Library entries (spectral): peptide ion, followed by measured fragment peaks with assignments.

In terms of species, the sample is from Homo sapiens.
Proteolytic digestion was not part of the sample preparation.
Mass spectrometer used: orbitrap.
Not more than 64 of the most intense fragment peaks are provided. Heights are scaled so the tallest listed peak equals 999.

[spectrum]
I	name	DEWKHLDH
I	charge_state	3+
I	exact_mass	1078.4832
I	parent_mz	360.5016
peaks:
moz=83.6755, ab=433
moz=83.6841, ab=206
moz=84.0452, ab=327, assignment=Imm-E-H2O
moz=84.0815, ab=262, assignment=Imm-K-NH3
moz=86.0971, ab=409, assignment=Imm-L/I
moz=88.0399, ab=965, assignment=a1
moz=93.1608, ab=61
moz=102.0555, ab=421, assignment=Imm-E
moz=110.0718, ab=885, assignment=Imm-H
moz=118.0867, ab=380
moz=120.0814, ab=93
moz=123.7795, ab=54
moz=129.1027, ab=628
moz=130.0655, ab=63
moz=130.7334, ab=267
moz=130.7446, ab=492
moz=130.7590, ab=340
moz=132.0810, ab=56
moz=132.1021, ab=514
moz=136.0760, ab=311
moz=137.3656, ab=55
moz=156.0771, ab=800, assignment=y1
moz=157.0611, ab=249
moz=159.0919, ab=794, assignment=Imm-W
moz=159.3082, ab=65
moz=169.2792, ab=65
moz=170.0603, ab=316
moz=181.0610, ab=386
moz=183.1133, ab=307
moz=186.9709, ab=64
moz=197.1288, ab=131
moz=201.1237, ab=456, assignment=internal LD-CO
moz=209.6540, ab=76
moz=215.1393, ab=301
moz=217.0823, ab=560, assignment=a2
moz=229.1188, ab=92, assignment=internal LD
moz=231.1241, ab=235
moz=231.1715, ab=72
moz=245.0770, ab=62, assignment=b2
moz=251.1502, ab=90, assignment=internal HL
moz=253.0935, ab=106, assignment=y2-H2O
moz=261.1274, ab=343, assignment=y4^2
moz=261.8917, ab=62
moz=270.1236, ab=79
moz=270.1600, ab=67
moz=271.1039, ab=555, assignment=y2
moz=298.1550, ab=294
moz=325.1746, ab=107, assignment=y5^2
moz=342.2098, ab=373
moz=365.1704, ab=67
moz=366.1774, ab=369, assignment=y3-H2O
moz=384.1882, ab=402, assignment=y3
moz=397.8967, ab=77
moz=409.7009, ab=69, assignment=y6-NH3^2
moz=418.7157, ab=59
moz=473.7310, ab=75, assignment=y7-H2O^2
moz=521.2458, ab=692, assignment=y4
moz=522.9778, ab=134
moz=535.7932, ab=76
moz=649.3410, ab=289, assignment=y5
moz=680.2576, ab=92
moz=835.4205, ab=173, assignment=y6
moz=946.4524, ab=999, assignment=y7-H2O
moz=1112.4039, ab=118
Reliability: 99%

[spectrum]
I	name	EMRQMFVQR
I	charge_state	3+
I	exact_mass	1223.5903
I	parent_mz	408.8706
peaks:
moz=110.0714, ab=113
moz=112.0869, ab=47, assignment=Imm-R-NH3
moz=115.0866, ab=61
moz=116.0705, ab=30
moz=120.0808, ab=999, assignment=Imm-F
moz=129.1023, ab=135
moz=130.0862, ab=45
moz=136.0757, ab=81
moz=145.0494, ab=45
moz=157.1083, ab=42, assignment=y1-H2O
moz=159.0915, ab=41
moz=167.0816, ab=84
moz=175.1189, ab=257, assignment=y1
moz=184.0733, ab=122
moz=185.0918, ab=86
moz=203.0807, ab=35
moz=213.0869, ab=110
moz=219.1493, ab=33
moz=228.1342, ab=29, assignment=internal VQ
moz=259.1222, ab=34
moz=265.1637, ab=30
moz=268.1409, ab=66
moz=269.1249, ab=53
moz=270.2065, ab=41
moz=271.0273, ab=31
moz=285.1668, ab=37, assignment=y2-H2O
moz=286.1513, ab=134, assignment=y2-NH3
moz=300.6501, ab=52
moz=303.1777, ab=236, assignment=y2
moz=311.1718, ab=70
moz=315.1770, ab=55
moz=327.1305, ab=27
moz=377.1771, ab=27
moz=391.1363, ab=39
moz=391.1714, ab=32
moz=399.1810, ab=210, assignment=b3-H2O
moz=402.2459, ab=377, assignment=y3
moz=416.2075, ab=174, assignment=internal MRQ
moz=417.1914, ab=73, assignment=b3
moz=423.1982, ab=105
moz=424.1830, ab=37
moz=457.2769, ab=438
moz=482.7604, ab=42, assignment=y7^2
moz=499.2446, ab=201
moz=517.2534, ab=59, assignment=a4
moz=524.2465, ab=41
moz=527.2394, ab=323, assignment=b4-H2O
moz=545.2512, ab=119, assignment=b4
moz=549.3140, ab=314, assignment=y4
moz=565.2556, ab=92
moz=572.3031, ab=107
moz=613.2576, ab=31
moz=630.2850, ab=83
moz=648.2950, ab=59, assignment=a5
moz=658.2791, ab=117, assignment=b5-H2O
moz=669.3544, ab=230
moz=676.2900, ab=48, assignment=b5
moz=680.3539, ab=33, assignment=y5
moz=745.3547, ab=38
moz=777.3570, ab=34
moz=795.3649, ab=26
moz=817.4698, ab=27
moz=1095.5543, ab=59, assignment=y8
moz=1179.4760, ab=47
Reliability: 99%

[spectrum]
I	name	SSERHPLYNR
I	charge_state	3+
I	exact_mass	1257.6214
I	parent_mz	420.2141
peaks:
moz=110.0713, ab=498, assignment=Imm-H
moz=112.0869, ab=112, assignment=Imm-R-NH3
moz=115.0867, ab=91
moz=120.0808, ab=72
moz=129.0659, ab=70
moz=129.1023, ab=323
moz=136.0757, ab=275, assignment=Imm-Y
moz=147.0764, ab=90, assignment=a2
moz=157.1083, ab=41, assignment=y1-H2O
moz=158.0925, ab=71, assignment=y1-NH3
moz=175.1189, ab=378, assignment=y1
moz=183.1491, ab=389, assignment=internal PL-CO
moz=192.1018, ab=84
moz=211.1441, ab=124, assignment=internal PL
moz=217.1086, ab=41
moz=226.1185, ab=51
moz=226.1550, ab=49
moz=227.0269, ab=64
moz=237.1236, ab=87
moz=241.6271, ab=49
moz=255.1089, ab=46
moz=270.1385, ab=91
moz=272.1355, ab=137, assignment=y2-NH3
moz=276.1378, ab=41
moz=286.1039, ab=55, assignment=b3-H2O
moz=289.1622, ab=112, assignment=y2
moz=297.0391, ab=67
moz=299.1404, ab=105, assignment=b5^2
moz=309.1555, ab=56
moz=311.1461, ab=55
moz=331.6840, ab=171, assignment=y5^2
moz=341.2188, ab=41
moz=349.1827, ab=100
moz=373.1828, ab=49, assignment=internal SER
moz=402.1307, ab=85
moz=405.1544, ab=104
moz=417.1877, ab=47
moz=417.2090, ab=76
moz=418.1726, ab=44
moz=432.2198, ab=91, assignment=a4
moz=435.1984, ab=99, assignment=y3-NH3
moz=452.2250, ab=848, assignment=y3
moz=460.2148, ab=812, assignment=b4
moz=469.7509, ab=47, assignment=y7-NH3^2
moz=470.2837, ab=106
moz=477.2776, ab=76
moz=482.2460, ab=80
moz=498.2780, ab=155
moz=510.2405, ab=52, assignment=internal SERH
moz=557.2382, ab=124
moz=563.3116, ab=41
moz=565.2728, ab=52
moz=565.3093, ab=999, assignment=y4
moz=569.2794, ab=790, assignment=a5
moz=574.3301, ab=530
moz=597.2740, ab=506, assignment=b5
moz=645.3349, ab=46, assignment=y5-NH3
moz=662.3618, ab=662, assignment=y5
moz=779.4130, ab=172
moz=799.4181, ab=84, assignment=y6
moz=955.5206, ab=69, assignment=y7
moz=1084.5624, ab=70, assignment=y8
moz=1171.5945, ab=240, assignment=y9
moz=1179.5052, ab=104
Reliability: 99%

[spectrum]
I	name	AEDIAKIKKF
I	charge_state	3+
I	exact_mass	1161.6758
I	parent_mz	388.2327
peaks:
moz=110.0713, ab=298
moz=120.0808, ab=355, assignment=Imm-F
moz=128.0707, ab=39
moz=129.0547, ab=53
moz=129.1022, ab=999
moz=133.0858, ab=50
moz=136.0756, ab=124
moz=141.1022, ab=47
moz=147.1128, ab=49
moz=155.0815, ab=165
moz=156.1018, ab=46
moz=166.0862, ab=108, assignment=y1
moz=173.0920, ab=420, assignment=a2
moz=175.1190, ab=134
moz=183.1125, ab=66
moz=200.1393, ab=217
moz=201.0868, ab=108, assignment=b2
moz=201.1234, ab=599
moz=203.0811, ab=76
moz=227.0328, ab=39
moz=227.0661, ab=61
moz=229.1183, ab=90
moz=242.1865, ab=102
moz=245.0770, ab=147
moz=251.1025, ab=63
moz=257.1976, ab=136
moz=277.1557, ab=42, assignment=y2-NH3
moz=294.1812, ab=229, assignment=y2
moz=312.1558, ab=41
moz=312.1782, ab=126
moz=313.2236, ab=100, assignment=internal IAK
moz=340.1502, ab=46, assignment=internal EDI-H2O
moz=348.1668, ab=200
moz=355.7232, ab=40
moz=358.1607, ab=64, assignment=internal EDI
moz=364.1803, ab=40
moz=366.1769, ab=63
moz=367.7490, ab=115, assignment=y6^2
moz=370.2810, ab=79, assignment=internal KIK
moz=422.2758, ab=139, assignment=y3
moz=423.2105, ab=57
moz=424.2914, ab=68, assignment=y7^2
moz=434.7781, ab=61
moz=441.2187, ab=96
moz=441.3177, ab=59, assignment=internal AKIK
moz=479.2075, ab=88
moz=481.8042, ab=63, assignment=y8^2
moz=498.3750, ab=46, assignment=internal KIKK
moz=535.3591, ab=75, assignment=y4
moz=554.3060, ab=69
moz=569.4129, ab=75
moz=587.4232, ab=46
moz=609.3338, ab=118
moz=652.3644, ab=51
moz=663.4546, ab=85, assignment=y5
moz=667.3882, ab=42
moz=680.3726, ab=238
moz=698.4716, ab=40
moz=734.4916, ab=220, assignment=y6
moz=798.4268, ab=47
moz=908.5522, ab=56
moz=1162.6775, ab=139, assignment=prec
moz=1179.3964, ab=60
moz=1179.5012, ab=49
Reliability: 99%

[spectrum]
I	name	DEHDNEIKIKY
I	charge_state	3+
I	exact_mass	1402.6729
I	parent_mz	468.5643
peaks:
moz=110.0713, ab=391, assignment=Imm-H
moz=120.0808, ab=146
moz=129.1022, ab=999
moz=130.0652, ab=69
moz=136.0757, ab=311, assignment=Imm-Y
moz=147.1129, ab=61
moz=157.0972, ab=68
moz=159.0917, ab=38
moz=159.1127, ab=31
moz=165.0546, ab=86
moz=173.0919, ab=36
moz=175.1191, ab=85
moz=181.0607, ab=39
moz=182.0811, ab=70, assignment=y1
moz=183.1492, ab=170
moz=184.0733, ab=160
moz=187.1076, ab=66
moz=193.0817, ab=61
moz=197.1283, ab=59
moz=207.1240, ab=40
moz=211.1442, ab=89
moz=215.1390, ab=34
moz=217.0820, ab=54, assignment=a2
moz=227.1750, ab=66
moz=235.1080, ab=96
moz=235.1192, ab=193
moz=237.1349, ab=40
moz=242.1864, ab=56
moz=251.1029, ab=34
moz=251.1504, ab=35
moz=253.0937, ab=45
moz=259.1649, ab=54
moz=265.1644, ab=32
moz=302.1841, ab=35
moz=310.1761, ab=89, assignment=y2
moz=350.2187, ab=25
moz=364.1252, ab=49, assignment=b3-H2O
moz=382.1356, ab=50, assignment=b3
moz=383.2405, ab=39
moz=403.2088, ab=38
moz=421.2196, ab=32
moz=449.1889, ab=31
moz=451.2299, ab=33
moz=490.2423, ab=28
moz=496.1786, ab=50, assignment=internal EHDN
moz=497.1609, ab=71, assignment=b4
moz=508.2518, ab=30
moz=514.2773, ab=75
moz=516.2419, ab=45
moz=532.2879, ab=78
moz=533.2109, ab=29
moz=536.2830, ab=38
moz=543.2748, ab=31
moz=611.2060, ab=68, assignment=b5
moz=613.2939, ab=115
moz=613.3423, ab=59
moz=635.3503, ab=37
moz=643.2944, ab=36
moz=674.3591, ab=74
moz=681.5171, ab=29
moz=717.3323, ab=33
moz=740.2485, ab=88, assignment=b6
moz=781.4553, ab=84
moz=1031.5710, ab=88
Reliability: 99%